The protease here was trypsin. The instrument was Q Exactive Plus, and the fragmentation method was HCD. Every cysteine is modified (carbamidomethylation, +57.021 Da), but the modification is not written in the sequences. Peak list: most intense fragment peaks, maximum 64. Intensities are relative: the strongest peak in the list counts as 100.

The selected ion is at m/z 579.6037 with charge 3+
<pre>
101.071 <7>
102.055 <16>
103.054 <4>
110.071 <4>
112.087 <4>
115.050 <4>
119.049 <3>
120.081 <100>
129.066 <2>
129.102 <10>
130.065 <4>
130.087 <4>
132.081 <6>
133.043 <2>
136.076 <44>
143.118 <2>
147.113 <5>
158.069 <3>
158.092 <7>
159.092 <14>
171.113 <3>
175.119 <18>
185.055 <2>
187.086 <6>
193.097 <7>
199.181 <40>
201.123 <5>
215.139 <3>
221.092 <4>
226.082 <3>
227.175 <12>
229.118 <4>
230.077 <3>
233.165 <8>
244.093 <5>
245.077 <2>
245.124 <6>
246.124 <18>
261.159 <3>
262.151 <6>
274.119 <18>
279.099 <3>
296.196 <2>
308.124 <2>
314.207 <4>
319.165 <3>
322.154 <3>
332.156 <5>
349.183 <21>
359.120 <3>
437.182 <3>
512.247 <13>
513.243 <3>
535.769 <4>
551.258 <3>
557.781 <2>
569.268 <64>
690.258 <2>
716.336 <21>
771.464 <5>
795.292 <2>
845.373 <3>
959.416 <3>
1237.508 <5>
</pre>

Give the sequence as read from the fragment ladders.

Precursor m/z 579.6037, charge 3+, neutral mass 1735.789 Da.

y series, read from the C-terminus, beginning at water plus a proton (19.018):
y1 175.119: +156.101 = R
y2 262.151: +87.032 = S
y3 349.183: +87.032 = S
y4 512.247: +163.064 = Y
y5 569.268: +57.021 = G
y6 716.336: +147.068 = F
y7 845.373: +129.037 = E
y8 959.416: +114.043 = N
y10 1237.508: +278.092 = a gap that may be D + Y, or F + M, or M + M(+15.99) (this step gives no order)
Step from the final y ion to the whole peptide (MH+): 499.29 = a gap that this step does not resolve

b series from the N-terminal end, starting value H+ (1.007):
b2 227.175: +226.168 = maybe L/I + L/I
b3 314.207: +87.032 = S

Joining the ladders at b 314.207 and y 1237.508: 186.09 = W

That gives <gap 226.168>SW<gap 278.092>NEFGYSSR; these steps do not settle the rest.

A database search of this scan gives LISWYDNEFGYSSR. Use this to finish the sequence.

LI weighs 226.168, for the gap of 226.168.
YD weighs 278.090, for the gap of 278.092.
The whole peptide comes to 1735.784 Da, against 1735.789 measured.

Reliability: confident, 99%
Peak annotations: 175.119 -> y1; 262.151 -> y2; 349.183 -> y3; 512.247 -> y4; 569.268 -> y5; 716.336 -> y6; 845.373 -> y7; 959.416 -> y8; 1237.508 -> y10; 227.175 -> b2; 314.207 -> b3; 158.092 -> y1-NH3; 245.124 -> y2-NH3; 332.156 -> y3-NH3; 551.258 -> y5-H2O; 296.196 -> b3-H2O; 199.181 -> a2; 193.097 -> int. GY-CO; 201.123 -> int. IS; 221.092 -> int. GY; 226.082 -> int. NE-H2O; 230.077 -> int. DN; 244.093 -> int. NE; 246.124 -> int. SW-CO; 274.119 -> int. SW; 279.099 -> int. YD; 308.124 -> int. GYS; 359.120 -> int. DNE; 437.182 -> int. SWY; 102.055 -> imm E; 112.087 -> imm R-NH3; 120.081 -> imm F; 136.076 -> imm Y; 159.092 -> imm W